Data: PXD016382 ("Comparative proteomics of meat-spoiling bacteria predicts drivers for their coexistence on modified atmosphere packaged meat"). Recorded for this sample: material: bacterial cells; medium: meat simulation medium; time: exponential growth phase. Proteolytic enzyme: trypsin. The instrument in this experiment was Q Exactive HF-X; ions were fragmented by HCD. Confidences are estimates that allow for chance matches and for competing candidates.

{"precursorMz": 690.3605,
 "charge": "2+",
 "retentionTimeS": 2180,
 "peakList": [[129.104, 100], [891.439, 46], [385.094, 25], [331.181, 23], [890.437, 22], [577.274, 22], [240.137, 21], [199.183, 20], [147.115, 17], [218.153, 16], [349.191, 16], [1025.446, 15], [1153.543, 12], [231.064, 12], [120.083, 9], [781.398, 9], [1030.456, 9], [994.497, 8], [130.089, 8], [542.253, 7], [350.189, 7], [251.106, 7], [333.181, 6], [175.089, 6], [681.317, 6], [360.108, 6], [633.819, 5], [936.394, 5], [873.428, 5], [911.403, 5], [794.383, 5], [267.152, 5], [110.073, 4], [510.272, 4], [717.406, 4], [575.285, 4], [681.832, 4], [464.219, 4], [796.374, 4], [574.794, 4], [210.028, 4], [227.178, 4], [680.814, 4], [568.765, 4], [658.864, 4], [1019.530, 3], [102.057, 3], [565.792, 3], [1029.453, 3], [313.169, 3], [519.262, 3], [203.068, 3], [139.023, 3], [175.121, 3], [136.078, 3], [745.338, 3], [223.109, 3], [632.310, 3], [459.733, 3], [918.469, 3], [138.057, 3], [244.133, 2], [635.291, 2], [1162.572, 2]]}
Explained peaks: 129.104 y1-H2O, 130.089 y1-NH3, 136.078 immonium Y, 147.115 y1, 199.183 a2, 218.153 y2, 227.178 b2, 333.181 y3, 519.262 y4, 568.765 y9-NH3++, 577.274 y9++, 633.819 y10++, 796.374 y6, 911.403 y7, 1025.446 y8, 1153.543 y9, 1162.572 b9
Interpretation: LIKNDNYWDAK
How sure: very strong
Backbone bonds with an ion: 9 of 10
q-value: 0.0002
Measured neutral mass: 1378.706 Da